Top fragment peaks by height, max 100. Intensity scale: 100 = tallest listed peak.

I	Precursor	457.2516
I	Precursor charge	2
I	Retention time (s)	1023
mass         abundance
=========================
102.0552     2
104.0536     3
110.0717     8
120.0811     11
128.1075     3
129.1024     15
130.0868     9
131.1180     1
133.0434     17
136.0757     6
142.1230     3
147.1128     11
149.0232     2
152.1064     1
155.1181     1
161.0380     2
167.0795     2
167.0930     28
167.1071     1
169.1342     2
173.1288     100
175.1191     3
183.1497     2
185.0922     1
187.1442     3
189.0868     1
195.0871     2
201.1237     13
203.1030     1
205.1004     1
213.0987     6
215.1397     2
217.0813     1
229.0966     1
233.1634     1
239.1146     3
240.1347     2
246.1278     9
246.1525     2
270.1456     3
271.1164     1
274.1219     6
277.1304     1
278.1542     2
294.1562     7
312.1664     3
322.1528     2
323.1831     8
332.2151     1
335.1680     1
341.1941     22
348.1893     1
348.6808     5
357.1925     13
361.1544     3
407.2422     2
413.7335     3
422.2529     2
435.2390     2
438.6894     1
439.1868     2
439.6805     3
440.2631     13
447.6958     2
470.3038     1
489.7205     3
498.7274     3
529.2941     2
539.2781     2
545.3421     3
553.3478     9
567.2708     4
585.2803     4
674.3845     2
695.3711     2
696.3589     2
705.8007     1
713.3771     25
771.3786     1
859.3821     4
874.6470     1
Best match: TVC[+57.0215]LPPAR (confident)
Modified residues: carbamidomethylation on C3 | Monoisotopic mass: 912.4851 Da | Share of listed intensity explained: 47% | Backbone bonds with an ion: 4 of 7 | Source protein: trypsin (plaub, A0A1S3Q750) | Taxon: Salmo salar
Matched peaks:
* 175.1191 = y1
* 440.2631 = y4
* 553.3478 = y5
* 713.3771 = y6
* 357.1925 = y6²⁺
* 201.1237 = b2
* 361.1544 = b3
* 422.2529 = y4-H2O
* 348.6808 = y6-NH3²⁺
* 173.1288 = a2
* 246.1278 = internal C[+57.0215]L-CO
* 274.1219 = internal C[+57.0215]L
* 133.0434 = immonium C(cam)

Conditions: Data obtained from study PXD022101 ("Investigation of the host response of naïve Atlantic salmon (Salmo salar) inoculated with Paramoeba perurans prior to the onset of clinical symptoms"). The sample was taken from Salmo salar. Conditions of this sample: material: blood serum. The protein sample was treated with trypsin for digestion. Precursors were fragmented using HCD; instrument: Q Exactive.